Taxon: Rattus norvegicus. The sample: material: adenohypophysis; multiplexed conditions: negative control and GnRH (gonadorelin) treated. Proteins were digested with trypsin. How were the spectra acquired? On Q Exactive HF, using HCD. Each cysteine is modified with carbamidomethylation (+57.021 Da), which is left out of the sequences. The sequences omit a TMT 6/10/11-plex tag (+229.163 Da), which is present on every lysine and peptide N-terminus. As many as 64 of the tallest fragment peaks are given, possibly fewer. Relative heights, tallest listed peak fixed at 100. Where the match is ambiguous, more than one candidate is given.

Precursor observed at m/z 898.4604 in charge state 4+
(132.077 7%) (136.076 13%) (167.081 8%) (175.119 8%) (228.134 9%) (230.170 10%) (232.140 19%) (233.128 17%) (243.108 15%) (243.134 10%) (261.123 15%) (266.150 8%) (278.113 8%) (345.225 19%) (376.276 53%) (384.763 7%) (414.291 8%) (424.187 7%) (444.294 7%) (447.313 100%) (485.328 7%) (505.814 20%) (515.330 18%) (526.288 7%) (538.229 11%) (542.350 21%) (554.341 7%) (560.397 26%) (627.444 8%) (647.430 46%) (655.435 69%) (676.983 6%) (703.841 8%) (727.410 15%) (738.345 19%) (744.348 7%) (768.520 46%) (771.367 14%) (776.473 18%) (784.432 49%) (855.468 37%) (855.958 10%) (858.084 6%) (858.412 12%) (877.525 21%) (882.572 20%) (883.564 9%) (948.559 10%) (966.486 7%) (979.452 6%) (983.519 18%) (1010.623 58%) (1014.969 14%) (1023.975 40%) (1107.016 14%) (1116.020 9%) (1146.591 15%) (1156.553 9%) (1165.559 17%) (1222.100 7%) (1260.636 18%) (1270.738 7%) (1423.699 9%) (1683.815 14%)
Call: IHSMCPDCPHPVDLSAPSVLEAATESLAK (probable, 90%)
Modified residues: only the fixed ones | Monoisotopic mass: 3589.7985 Da | Error: +3.9 ppm | Intensity explained: 37% | Source protein: Fetuin-B (Fetub, Q9QX79) | Species: Rattus norvegicus | Order not fixed by the main ion series: I1-C5, P6-A16, P17-S18
Peak assignments: [(447.31, "y2"), (376.28, "y1"), (647.43, "y4"), (1023.98, "b16++"), (560.40, "y3"), (877.53, "y6"), (776.47, "y5"), (1165.56, "b19++"), (1014.97, "b16-H2O++"), (1107.02, "b18-H2O++"), (858.41, "b5"), (948.56, "y7"), (230.17, "intact tag"), (1116.02, "b18++"), (1156.55, "b19-H2O++"), (526.29, "int PSVLE"), (1222.10, "b20++"), (744.35, "b18+++"), (979.45, "b15-H2O++"), (858.08, "b21+++")]